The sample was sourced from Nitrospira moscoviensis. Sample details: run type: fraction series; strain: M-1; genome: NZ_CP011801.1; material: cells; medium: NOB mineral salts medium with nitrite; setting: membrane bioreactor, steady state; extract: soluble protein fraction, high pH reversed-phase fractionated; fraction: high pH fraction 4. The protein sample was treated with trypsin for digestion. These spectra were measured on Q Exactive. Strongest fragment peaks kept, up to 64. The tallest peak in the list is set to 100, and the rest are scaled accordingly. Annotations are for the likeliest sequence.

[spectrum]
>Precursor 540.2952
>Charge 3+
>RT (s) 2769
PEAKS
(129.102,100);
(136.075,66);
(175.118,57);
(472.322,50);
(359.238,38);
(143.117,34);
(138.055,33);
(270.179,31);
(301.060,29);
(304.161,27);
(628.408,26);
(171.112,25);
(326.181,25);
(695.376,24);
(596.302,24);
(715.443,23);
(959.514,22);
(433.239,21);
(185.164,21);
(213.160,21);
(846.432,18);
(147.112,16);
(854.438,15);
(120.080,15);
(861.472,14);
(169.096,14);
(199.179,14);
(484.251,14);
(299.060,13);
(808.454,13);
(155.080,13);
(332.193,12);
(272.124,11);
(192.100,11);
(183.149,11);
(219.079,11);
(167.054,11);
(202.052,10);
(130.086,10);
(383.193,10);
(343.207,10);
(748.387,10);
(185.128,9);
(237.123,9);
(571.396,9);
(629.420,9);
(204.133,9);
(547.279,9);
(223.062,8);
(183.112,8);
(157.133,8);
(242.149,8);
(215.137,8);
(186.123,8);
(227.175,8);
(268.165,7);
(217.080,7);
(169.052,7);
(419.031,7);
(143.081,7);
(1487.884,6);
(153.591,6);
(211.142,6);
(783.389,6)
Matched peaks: 175.118 is y1 | 359.238 is y3 | 472.322 is y4 | 571.396 is y5 | 628.408 is y6 | 715.443 is y7 | 959.514 is y9 | 237.123 is a2 | 268.165 is PAV internal | 270.179 is GVI internal | 383.193 is PAVD internal | 136.075 is imm Y
Peptide: YTKPAVDESGVIAIR
Probability correct: 0.99
Competing matches: none found
Formula: C72H119N19O23; Calculated mass: 1617.8726 Da; Explained intensity: 31%; Cleavages seen: 7 of 14; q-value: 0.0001; Source protein: DNA mismatch repair protein MutS (mutS, A0A0K2GIR2); Residues the ladder does not order: Y1-V6, D7-E8, A13-I14